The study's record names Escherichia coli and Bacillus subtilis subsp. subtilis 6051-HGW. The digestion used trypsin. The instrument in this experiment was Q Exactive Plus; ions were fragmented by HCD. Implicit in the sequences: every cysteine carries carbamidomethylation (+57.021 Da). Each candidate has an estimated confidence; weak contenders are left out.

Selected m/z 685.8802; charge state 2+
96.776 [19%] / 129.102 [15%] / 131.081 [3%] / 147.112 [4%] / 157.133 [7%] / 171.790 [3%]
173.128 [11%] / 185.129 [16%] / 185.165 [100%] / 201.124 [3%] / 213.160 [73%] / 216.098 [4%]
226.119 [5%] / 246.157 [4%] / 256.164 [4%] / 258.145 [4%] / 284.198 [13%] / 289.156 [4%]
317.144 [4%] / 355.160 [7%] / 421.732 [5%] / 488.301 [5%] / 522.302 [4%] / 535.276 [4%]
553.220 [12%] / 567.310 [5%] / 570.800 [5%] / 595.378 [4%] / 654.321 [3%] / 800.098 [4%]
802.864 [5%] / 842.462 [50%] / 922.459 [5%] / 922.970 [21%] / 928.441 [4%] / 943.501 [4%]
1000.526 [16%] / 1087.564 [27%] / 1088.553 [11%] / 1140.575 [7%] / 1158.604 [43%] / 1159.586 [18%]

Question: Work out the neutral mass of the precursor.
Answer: The m/z less the proton mass (1.00728), all multiplied by 2, is 1369.746 Da.

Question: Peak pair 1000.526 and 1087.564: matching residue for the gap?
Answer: Observed difference: 87.038. Matching residue: serine (S). Residue mass: 87.032.

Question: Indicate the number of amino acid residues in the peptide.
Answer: It contains 13 residues.

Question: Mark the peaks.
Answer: 147.112 = y1; 488.301 = y4; 842.462 = y7; 421.732 = y7^2; 943.501 = y8; 1000.526 = y9; 1087.564 = y10; 1158.604 = y11; 213.160 = b2; 284.198 = b3; 129.102 = y1-18; 258.145 = y2-18; 535.276 = y10-18^2; 1140.575 = y11-18; 570.800 = y11-18^2; 185.165 = a2; 157.133 = internal LA-28; 185.129 = internal LA; 216.098 = internal ASG; 226.119 = internal PQ; 317.144 = internal ASGT; 355.160 = internal PQE; 567.310 = internal PQELV

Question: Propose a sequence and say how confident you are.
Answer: VLASGTPQELVEK - 99%